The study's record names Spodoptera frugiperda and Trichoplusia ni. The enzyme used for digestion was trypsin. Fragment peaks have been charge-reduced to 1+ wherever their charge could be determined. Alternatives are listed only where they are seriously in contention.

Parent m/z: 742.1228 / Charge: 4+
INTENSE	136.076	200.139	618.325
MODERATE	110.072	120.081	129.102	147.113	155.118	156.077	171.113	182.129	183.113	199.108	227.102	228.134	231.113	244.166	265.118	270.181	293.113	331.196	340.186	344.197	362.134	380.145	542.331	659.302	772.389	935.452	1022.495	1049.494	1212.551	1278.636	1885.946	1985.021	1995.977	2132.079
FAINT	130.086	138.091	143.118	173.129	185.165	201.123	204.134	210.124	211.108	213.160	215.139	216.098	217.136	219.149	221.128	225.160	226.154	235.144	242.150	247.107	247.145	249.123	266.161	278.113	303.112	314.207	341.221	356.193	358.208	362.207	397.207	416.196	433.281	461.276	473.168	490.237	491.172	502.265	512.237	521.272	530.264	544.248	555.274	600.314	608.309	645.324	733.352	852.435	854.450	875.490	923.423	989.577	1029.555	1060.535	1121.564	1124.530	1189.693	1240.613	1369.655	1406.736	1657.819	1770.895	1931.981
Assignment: NLQYDTVFVNLDHKPEW[Dioxidation]LLNYSPK
Assignment confidence: likely
Alternatives: none found
Measured neutral mass: 2964.462 Da
Fragment assignments:
- 147.113: y(1)
- 244.166: y(2)
- 331.196: y(3)
- 608.309: y(5)
- 1278.636: y(10)
- 1406.736: y(11)
- 1885.946: y(15)
- 1985.021: y(16)
- 2132.079: y(17)
- 228.134: b(2)
- 356.193: b(3)
- 129.102: y(1)-H2O
- 130.086: y(1)-NH3
- 226.154: y(2)-H2O
- 210.124: b(2)-H2O
- 211.108: b(2)-NH3
- 200.139: a(2)
- 341.221: int LLN
- 362.134: int YDT-H2O
- 380.145: int YDT
- 110.072: imm. H
- 120.081: imm. F
- 136.076: imm. Y